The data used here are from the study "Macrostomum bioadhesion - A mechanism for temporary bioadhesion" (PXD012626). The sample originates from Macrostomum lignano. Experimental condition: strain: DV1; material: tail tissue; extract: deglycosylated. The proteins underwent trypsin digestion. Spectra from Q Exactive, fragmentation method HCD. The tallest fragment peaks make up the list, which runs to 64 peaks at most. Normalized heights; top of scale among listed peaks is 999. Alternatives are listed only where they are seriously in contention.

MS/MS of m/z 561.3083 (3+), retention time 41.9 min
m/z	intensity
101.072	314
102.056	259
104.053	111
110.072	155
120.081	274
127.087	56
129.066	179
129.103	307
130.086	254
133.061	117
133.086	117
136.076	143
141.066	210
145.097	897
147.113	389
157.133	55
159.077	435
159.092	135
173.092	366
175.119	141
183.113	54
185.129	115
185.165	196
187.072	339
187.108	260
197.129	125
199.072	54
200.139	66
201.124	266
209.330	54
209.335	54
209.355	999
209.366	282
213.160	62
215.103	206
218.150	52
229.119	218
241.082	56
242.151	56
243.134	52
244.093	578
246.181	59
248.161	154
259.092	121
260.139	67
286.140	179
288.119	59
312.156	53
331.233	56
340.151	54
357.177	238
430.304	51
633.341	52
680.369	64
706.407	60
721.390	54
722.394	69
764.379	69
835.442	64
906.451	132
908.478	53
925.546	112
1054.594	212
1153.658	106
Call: TADQLVESGTHILAVK (confidence 99%)
Modifications: none | Chemical formula: C73H124N20O25 | Precursor error: -0.9 ppm | Share of listed intensity explained: 34% | Bonds covered: 8 of 15 | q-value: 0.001 | Observed mass: 1680.903 Da | Residues whose order the peaks leave open: T1-A2, Q4-L5, S8-I12, L13-A14
Peak identities: 101.072 -> immonium Q, 102.056 -> immonium E, 110.072 -> immonium H, 129.103 -> y1-H2O, 130.086 -> y1-NH3, 145.097 -> a2, 147.113 -> y1, 173.092 -> b2, 246.181 -> y2, 288.119 -> b3, 357.177 -> internal DQL, 430.304 -> y4, 925.546 -> y9, 1054.594 -> y10, 1153.658 -> y11